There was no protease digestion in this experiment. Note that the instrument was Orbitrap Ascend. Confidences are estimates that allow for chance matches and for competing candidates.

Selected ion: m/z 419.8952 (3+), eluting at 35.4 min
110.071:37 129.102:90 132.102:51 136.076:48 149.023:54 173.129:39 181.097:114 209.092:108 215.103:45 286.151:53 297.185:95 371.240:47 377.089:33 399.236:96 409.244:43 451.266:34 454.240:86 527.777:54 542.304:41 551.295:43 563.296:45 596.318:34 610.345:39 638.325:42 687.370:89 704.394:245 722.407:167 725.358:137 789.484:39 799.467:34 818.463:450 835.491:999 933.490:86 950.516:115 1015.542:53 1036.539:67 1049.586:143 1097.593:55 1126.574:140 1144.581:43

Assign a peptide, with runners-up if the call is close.
(pyro)-QPVDPKRHGQL
Conf.: almost certain, 99%
Not ruled out: n/a

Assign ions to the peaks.
Imm-H = 110.071; y1 = 132.102; a2 = 181.097; b2 = 209.092; VD internal = 215.103; y4 = 454.240; y5 = 610.345; PKRHGQ internal = 704.394; y7-NH3 = 818.463; y7 = 835.491; y8-NH3 = 933.490; y8 = 950.516; y9 = 1049.586; b10 = 1126.574

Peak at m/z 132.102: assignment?
Peak m/z 132.102 -> y1: the last residue (L), charge 1+.

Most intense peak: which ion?
You are looking at y7 at m/z 835.491, which corresponds to the last 7 residues (PKRHGQL), charge 1+.